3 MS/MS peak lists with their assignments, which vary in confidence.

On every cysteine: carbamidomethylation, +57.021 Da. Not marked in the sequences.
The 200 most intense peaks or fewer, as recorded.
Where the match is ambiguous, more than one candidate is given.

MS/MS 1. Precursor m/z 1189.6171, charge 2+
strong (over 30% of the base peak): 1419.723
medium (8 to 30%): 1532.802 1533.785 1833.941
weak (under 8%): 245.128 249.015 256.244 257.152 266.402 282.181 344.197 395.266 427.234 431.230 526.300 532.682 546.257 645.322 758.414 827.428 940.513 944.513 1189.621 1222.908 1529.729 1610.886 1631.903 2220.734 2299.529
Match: SLPFVSDVIPSYQGAITLEAGGR isolated at M+1 (60%); something else (40%)
Fragment ions:
y10 944.513
y14 1419.723
y15 1532.802
y16 1631.903
y18 1833.941
b4-H2O 427.234
b5-H2O 526.300
b8-H2O 827.428
b9-H2O 940.513
int. PF 245.128
int. PFV 344.197
int. PFVS 431.230
int. PFVSD 546.257
int. PFVSDV 645.322

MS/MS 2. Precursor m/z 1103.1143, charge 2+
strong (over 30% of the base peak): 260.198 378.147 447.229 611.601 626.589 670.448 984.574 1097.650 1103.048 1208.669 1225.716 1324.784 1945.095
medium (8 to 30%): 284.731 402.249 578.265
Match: MTYVTATLVQLANEPTVIIK (90%)
Modified residues: none
Mass error: +0.6 ppm
Backbone bonds with an ion: 6 of 19
Fragment ions:
y2 260.198
y6 670.448
y9 984.574
y10 1097.650
y11 1225.716
y12 1324.784
b3-H2O 378.147
b5-H2O 578.265

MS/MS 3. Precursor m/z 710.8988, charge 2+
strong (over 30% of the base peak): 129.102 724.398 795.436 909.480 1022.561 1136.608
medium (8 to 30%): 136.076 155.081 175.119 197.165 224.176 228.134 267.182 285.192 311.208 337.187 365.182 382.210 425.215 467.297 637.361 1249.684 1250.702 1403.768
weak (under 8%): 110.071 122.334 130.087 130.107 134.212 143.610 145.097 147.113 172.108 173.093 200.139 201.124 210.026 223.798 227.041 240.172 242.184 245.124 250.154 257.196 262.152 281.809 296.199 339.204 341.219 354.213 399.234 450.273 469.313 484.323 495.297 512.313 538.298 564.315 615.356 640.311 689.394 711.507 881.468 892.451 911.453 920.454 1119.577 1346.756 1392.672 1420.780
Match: [+43.0058]-KLNINASVLYSR (90%)
Modified residues: carbamylation on the N-terminus
Mass error: -0.3 ppm
Backbone bonds with an ion: 11 of 11
Fragment ions:
y1 175.119
y2 262.152
y3 425.215
y4 538.298
y5 637.361
y6 724.398
y7 795.436
y8 909.480
y9 1022.561
y10 1136.608
y11 1249.684
b1 172.108
b2 285.192
b3 399.234
b4 512.313
y2-NH3 245.124
y8-NH3 892.451
y10-NH3 1119.577
b2-H2O 267.182
b3-NH3 382.210
b4-NH3 495.297
a2 257.196
a4 484.323
int. LN-CO 200.139
int. LN 228.134
int. LNI 341.219
Y immonium 136.076

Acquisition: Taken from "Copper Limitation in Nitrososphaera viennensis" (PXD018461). Taxonomy: Nitrososphaera viennensis EN76. Digestion of the proteins employed trypsin. MS used: Q Exactive Plus. Charge deconvolution was applied to those fragments whose charge was readable.